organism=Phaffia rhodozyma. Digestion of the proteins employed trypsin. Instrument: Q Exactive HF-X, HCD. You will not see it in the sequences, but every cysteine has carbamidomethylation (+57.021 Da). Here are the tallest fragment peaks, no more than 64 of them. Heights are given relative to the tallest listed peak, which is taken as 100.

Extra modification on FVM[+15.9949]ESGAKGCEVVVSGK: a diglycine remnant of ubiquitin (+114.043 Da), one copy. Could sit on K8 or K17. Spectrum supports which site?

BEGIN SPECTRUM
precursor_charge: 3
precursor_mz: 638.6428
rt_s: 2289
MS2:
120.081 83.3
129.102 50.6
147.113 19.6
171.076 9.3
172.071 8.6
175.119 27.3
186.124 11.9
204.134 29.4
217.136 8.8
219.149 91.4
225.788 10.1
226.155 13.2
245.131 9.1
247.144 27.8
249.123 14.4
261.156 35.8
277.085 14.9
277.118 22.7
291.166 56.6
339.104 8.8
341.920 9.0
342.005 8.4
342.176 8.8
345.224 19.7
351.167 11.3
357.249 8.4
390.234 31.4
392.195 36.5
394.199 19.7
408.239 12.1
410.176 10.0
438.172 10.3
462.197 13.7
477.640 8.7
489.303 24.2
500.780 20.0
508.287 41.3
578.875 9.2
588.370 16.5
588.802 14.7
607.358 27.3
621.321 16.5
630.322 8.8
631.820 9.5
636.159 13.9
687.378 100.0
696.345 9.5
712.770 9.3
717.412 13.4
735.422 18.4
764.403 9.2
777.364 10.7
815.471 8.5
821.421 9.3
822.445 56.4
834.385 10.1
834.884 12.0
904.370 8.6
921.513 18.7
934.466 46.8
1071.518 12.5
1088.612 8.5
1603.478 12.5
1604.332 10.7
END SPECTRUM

Supporting ion data: y3 at 291.166, y4 at 390.234 and y9 at 934.466. Fit: K8, not K17. The site turns out to be K8: FVM[+15.9949]ESGAK[+114.0429]GCEVVVSGK.

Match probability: 0.99
Marked peaks: 120.08 (immonium F); 129.10 (y1-H2O); 147.11 (y1); 186.12 (y2-H2O); 204.13 (y2); 219.15 (a2); 247.14 (b2); 291.17 (y3); 390.23 (y4); 489.30 (y5); 588.37 (y6); 588.80 (y10++); 696.35 (y13++); 717.41 (y7); 834.39 (y15++); 834.88 (y15++ M+1); 934.47 (y9)